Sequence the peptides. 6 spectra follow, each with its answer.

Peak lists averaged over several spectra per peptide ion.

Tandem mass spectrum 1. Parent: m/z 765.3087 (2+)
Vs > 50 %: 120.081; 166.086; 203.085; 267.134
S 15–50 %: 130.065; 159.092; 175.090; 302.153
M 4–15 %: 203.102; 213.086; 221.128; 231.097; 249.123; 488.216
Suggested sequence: MAVADSEEN(+0.98)WETF 90%
Peaks accounted for:
| m/z | ion |
|---|---|
| 166.086 | y1 |
| 267.134 | y2 |
| 203.085 | b2 |
| 302.153 | b3 |
| 488.216 | b5 |
| 249.123 | y2-H2O |
| 175.090 | a2 |
| 203.102 | int ET-CO |
| 213.086 | int ET-H2O |
| 231.097 | int ET |
| 120.081 | immonium F |
| 159.092 | immonium W |

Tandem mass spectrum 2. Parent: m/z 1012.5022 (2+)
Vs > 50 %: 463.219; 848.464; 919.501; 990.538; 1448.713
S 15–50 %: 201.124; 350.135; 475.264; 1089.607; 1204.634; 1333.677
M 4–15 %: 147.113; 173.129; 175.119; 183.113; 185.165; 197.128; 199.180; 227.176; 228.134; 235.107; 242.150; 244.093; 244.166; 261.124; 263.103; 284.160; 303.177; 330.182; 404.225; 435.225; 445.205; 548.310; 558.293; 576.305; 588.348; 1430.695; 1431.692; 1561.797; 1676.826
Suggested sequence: LSFDIN(+0.98)EDVAAPYIATGAR 99%
Peaks accounted for:
| m/z | ion |
|---|---|
| 175.119 | y1 |
| 303.177 | y3 |
| 404.225 | y4 |
| 475.264 | y5 |
| 588.348 | y6 |
| 848.464 | y8 |
| 919.501 | y9 |
| 990.538 | y10 |
| 1089.607 | y11 |
| 1204.634 | y12 |
| 1333.677 | y13 |
| 1448.713 | y14 |
| 1561.797 | y15 |
| 1676.826 | y16 |
| 201.124 | b2 |
| 463.219 | b4 |
| 576.305 | b5 |
| 1430.695 | y14-H2O |
| 183.113 | b2-H2O |
| 330.182 | b3-H2O |
| 445.205 | b4-H2O |
| 558.293 | b5-H2O |
| 173.129 | a2 |
| 435.225 | a4 |
| 548.310 | a5 |
| 235.107 | int SF |
| 242.150 | int VAA |
| 261.124 | int PY |
| 263.103 | int FD |
| 350.135 | int SFD |
| 1431.692 | y14-H2O+i |

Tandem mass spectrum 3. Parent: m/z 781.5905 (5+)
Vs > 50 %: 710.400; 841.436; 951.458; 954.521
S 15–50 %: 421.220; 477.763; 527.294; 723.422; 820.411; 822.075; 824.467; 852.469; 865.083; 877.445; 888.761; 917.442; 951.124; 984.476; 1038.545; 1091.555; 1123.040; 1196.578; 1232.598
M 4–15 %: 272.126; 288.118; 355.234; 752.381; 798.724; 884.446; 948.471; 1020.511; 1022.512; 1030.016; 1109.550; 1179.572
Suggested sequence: LRPSGAAGMLVTSAEAFADYQKNEAWTWEHQALVR 90%
Peaks accounted for:
| m/z | ion |
|---|---|
| 723.422 | y6 |
| 852.469 | y7 |
| 1038.545 | y8 |
| 820.411 | y13²⁺ |
| 884.446 | y14²⁺ |
| 948.471 | y15²⁺ |
| 1030.016 | y16²⁺ |
| 1123.040 | y18²⁺ |
| 1196.578 | y19²⁺ |
| 917.442 | y23³⁺ |
| 951.124 | y24³⁺ |
| 710.400 | b8 |
| 841.436 | b9 |
| 421.220 | b9²⁺ |
| 954.521 | b10 |
| 477.763 | b10²⁺ |
| 527.294 | b11²⁺ |
| 272.126 | int AEA |
| 288.118 | int SAE |
| 951.458 | y24³⁺+i |

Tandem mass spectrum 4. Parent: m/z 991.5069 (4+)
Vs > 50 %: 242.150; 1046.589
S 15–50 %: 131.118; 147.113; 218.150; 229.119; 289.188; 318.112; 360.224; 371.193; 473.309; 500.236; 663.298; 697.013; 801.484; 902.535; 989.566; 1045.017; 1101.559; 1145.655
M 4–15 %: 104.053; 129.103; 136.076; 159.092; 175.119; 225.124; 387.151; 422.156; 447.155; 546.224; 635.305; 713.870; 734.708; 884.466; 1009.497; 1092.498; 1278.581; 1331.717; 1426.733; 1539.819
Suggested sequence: LQEEYPDAAILVHPESPQAIVEMADAVGSTSQLIAAAK 90%
Peaks accounted for:
| m/z | ion |
|---|---|
| 147.113 | y1 |
| 218.150 | y2 |
| 289.188 | y3 |
| 360.224 | y4 |
| 473.309 | y5 |
| 801.484 | y8 |
| 902.535 | y9 |
| 989.566 | y10 |
| 1046.589 | y11 |
| 1145.655 | y12 |
| 1331.717 | y14 |
| 242.150 | b2 |
| 371.193 | b3 |
| 500.236 | b4 |
| 663.298 | b5 |
| 1009.497 | b18²⁺ |
| 1045.017 | b19²⁺ |
| 1101.559 | b20²⁺ |
| 129.103 | y1-H2O |
| 225.124 | b2-NH3 |
| 635.305 | a5 |
| 229.119 | int VE |
| 318.112 | int MAD |
| 387.151 | int QEE |
| 422.156 | int EEY |
| 447.155 | int EMAD |
| 104.053 | immonium M |
| 136.076 | immonium Y |

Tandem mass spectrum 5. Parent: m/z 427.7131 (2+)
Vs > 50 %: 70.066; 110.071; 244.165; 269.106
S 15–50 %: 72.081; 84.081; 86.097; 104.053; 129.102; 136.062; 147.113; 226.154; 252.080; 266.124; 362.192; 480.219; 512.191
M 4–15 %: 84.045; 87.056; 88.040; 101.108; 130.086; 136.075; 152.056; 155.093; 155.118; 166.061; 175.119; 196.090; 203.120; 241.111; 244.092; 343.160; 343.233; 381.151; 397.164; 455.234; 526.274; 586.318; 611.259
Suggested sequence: MHQDVPK 99%
Peaks accounted for:
| m/z | ion |
|---|---|
| 147.113 | y1 |
| 244.165 | y2 |
| 343.233 | y3 |
| 586.318 | y5 |
| 362.192 | y6²⁺ |
| 269.106 | b2 |
| 397.164 | b3 |
| 512.191 | b4 |
| 611.259 | b5 |
| 129.102 | y1-H2O |
| 130.086 | y1-NH3 |
| 226.154 | y2-H2O |
| 241.111 | a2 |
| 244.092 | int QD |
| 266.124 | int HQ |
| 343.160 | int QDV |
| 381.151 | int HQD |
| 480.219 | int HQDV |
| 70.066 | immonium P |
| 72.081 | immonium V |
| 84.045 | immonium Q-NH3 |
| 84.081 | immonium K-NH3 |
| 88.040 | immonium D |
| 101.108 | immonium K |
| 104.053 | immonium M |
| 110.071 | immonium H |

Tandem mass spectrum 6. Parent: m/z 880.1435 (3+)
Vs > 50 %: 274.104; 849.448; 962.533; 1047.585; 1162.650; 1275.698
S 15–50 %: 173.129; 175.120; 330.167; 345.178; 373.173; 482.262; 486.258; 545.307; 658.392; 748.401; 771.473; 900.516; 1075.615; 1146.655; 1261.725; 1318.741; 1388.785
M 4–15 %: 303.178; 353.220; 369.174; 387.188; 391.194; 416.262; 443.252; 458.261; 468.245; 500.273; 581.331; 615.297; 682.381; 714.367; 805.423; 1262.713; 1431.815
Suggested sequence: MEFTIQKSIELGVSLITPLFSER 90%
Peaks accounted for:
| m/z | ion |
|---|---|
| 175.120 | y1 |
| 391.194 | y3 |
| 748.401 | y6 |
| 849.448 | y7 |
| 962.533 | y8 |
| 1075.615 | y9 |
| 1162.650 | y10 |
| 1261.725 | y11 |
| 1318.741 | y12 |
| 1431.815 | y13 |
| 330.167 | int SIE |
| 443.252 | int SIEL |
| 458.261 | int KSIE |
| 1262.713 | y11+i |

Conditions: Sample source (organism): Escherichia coli. Fragmentation method: HCD.